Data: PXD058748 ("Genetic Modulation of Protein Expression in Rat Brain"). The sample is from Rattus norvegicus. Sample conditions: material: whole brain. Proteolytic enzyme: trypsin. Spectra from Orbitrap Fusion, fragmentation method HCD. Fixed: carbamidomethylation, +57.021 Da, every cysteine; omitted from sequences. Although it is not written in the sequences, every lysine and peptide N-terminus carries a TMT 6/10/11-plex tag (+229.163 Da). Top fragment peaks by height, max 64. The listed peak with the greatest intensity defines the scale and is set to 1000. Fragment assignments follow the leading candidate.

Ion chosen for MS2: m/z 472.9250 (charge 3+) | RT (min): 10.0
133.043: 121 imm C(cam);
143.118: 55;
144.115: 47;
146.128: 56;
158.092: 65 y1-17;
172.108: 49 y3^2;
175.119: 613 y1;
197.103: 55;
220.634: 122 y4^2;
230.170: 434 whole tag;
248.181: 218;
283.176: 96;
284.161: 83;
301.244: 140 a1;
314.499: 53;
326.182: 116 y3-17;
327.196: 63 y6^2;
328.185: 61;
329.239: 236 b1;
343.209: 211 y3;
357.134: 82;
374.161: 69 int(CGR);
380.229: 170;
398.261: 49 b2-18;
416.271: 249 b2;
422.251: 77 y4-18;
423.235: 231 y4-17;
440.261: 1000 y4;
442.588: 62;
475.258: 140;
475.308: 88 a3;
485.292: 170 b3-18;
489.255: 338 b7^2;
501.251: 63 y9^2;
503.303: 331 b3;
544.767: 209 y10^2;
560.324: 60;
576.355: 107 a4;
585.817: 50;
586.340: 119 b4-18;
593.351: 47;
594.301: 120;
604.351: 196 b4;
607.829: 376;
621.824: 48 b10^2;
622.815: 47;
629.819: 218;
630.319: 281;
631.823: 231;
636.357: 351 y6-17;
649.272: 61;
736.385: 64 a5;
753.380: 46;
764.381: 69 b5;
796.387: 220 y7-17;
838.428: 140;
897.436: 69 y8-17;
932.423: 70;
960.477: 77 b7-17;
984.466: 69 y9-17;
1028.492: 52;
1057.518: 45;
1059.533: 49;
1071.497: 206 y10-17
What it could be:
- VSSTCGRPPAR | 0.99
Chemical formula: C55[13C]4H102N19[15N]O18S; Calculated mass: 1415.7506 Da; Precursor error: +1.8 ppm; Explained intensity: 68%; Bonds covered: 8 of 10; Precursor neutral mass: 1415.753 Da